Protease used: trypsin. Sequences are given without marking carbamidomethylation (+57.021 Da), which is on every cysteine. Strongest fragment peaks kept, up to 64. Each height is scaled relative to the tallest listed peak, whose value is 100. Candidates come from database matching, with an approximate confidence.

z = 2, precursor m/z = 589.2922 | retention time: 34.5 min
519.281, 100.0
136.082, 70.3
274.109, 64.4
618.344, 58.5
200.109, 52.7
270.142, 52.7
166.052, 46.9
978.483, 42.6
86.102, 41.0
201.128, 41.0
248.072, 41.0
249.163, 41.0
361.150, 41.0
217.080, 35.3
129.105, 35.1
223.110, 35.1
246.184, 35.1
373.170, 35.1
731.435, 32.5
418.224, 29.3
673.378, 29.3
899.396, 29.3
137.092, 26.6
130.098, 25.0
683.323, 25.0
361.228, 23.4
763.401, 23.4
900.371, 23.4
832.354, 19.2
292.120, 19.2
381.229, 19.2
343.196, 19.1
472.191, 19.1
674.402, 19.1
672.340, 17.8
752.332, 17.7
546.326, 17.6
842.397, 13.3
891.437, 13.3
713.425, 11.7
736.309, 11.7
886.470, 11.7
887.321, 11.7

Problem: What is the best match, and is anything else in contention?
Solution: AQSCLVTGDVK
Confidence: 0.99
Not ruled out: none found

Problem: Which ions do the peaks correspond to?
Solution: 246.184 = y_2; 343.196 = y_3-H2O; 373.170 = int(VTGD); 418.224 = y_4; 519.281 = y_5; 618.344 = y_6; 713.425 = y_7-H2O; 731.435 = y_7; 978.483 = y_9

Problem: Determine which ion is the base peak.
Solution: m/z 519.281 is identified as y_5, representing the last 5 residues (TGDVK), charge 1+.

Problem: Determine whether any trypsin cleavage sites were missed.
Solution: There are none.

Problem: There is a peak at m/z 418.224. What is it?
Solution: The ion observed at m/z 418.224 is y_4. It represents the last 4 residues (GDVK), charge 1+.

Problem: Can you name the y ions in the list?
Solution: y2, y4, y5, y6, y7 and y9.